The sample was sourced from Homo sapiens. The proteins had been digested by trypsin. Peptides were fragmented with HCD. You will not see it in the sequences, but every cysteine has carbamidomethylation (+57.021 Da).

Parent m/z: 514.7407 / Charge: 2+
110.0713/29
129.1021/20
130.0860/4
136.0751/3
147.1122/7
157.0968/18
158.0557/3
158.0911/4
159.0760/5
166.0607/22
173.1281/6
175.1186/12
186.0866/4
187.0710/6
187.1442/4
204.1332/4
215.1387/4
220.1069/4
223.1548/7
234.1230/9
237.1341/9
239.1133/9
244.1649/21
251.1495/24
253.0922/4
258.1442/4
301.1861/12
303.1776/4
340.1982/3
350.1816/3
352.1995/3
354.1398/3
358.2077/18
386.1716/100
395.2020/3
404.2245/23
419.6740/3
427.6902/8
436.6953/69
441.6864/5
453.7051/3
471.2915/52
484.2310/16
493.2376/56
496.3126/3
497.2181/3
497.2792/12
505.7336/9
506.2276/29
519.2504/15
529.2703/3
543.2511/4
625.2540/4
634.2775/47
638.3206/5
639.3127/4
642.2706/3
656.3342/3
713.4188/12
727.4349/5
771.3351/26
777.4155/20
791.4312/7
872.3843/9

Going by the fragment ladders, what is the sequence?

Precursor m/z = 514.7407, charge = 2+, neutral mass = 1027.467 Da.

y ions read from the C-terminal end; the starting point is water plus a proton (19.018):
y1 175.1186: +156.1008 = R
y 303.1776: +128.0590 = a mass that would fit Q, or A + G
y 404.2245: +101.0469 = T
y 519.2504: +115.0259 = D
y 634.2775: +115.0271 = D
y 771.3351: +137.0576 = H
y 872.3843: +101.0492 = T
What remains between the final y ion and the whole peptide (MH+)? 156.09 = a mass that would fit R, or G + V

b series, N-terminal end first, starting from the mass of a proton (1.007):
b 157.0968: +156.0895 = a mass that would fit R, or G + V
b 258.1442: +101.0474 = T
b 395.2020: +137.0578 = H
b 625.2540: +230.0520 = possibly D + D

The steps fix {156.0895}THDDT{128.0590}R, where a mass stands for residues that they leave open.

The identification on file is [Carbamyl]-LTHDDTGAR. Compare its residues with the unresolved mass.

156.0895 = [Carbamyl]-L (calculated 156.090)
128.0590 = GA (calculated 128.059)
The peptide's calculated mass is 1027.468 Da.

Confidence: almost certain
Fragment assignments:
| m/z | ion |
|---|---|
| 175.1186 | y1 |
| 303.1776 | y3 |
| 404.2245 | y4 |
| 519.2504 | y5 |
| 634.2775 | y6 |
| 771.3351 | y7 |
| 386.1716 | y7^2 |
| 872.3843 | y8 |
| 436.6953 | y8^2 |
| 157.0968 | b1 |
| 258.1442 | b2 |
| 395.2020 | b3 |
| 625.2540 | b5 |
| 158.0911 | y1-17 |
| 129.1021 | a1 |
| 505.7336 | precursor-18^2 |
| 506.2276 | precursor-17^2 |
| 159.0760 | TG internal |
| 239.1133 | TH internal |
| 253.0922 | HD internal |
| 354.1398 | THD internal |
| 110.0713 | Imm-H |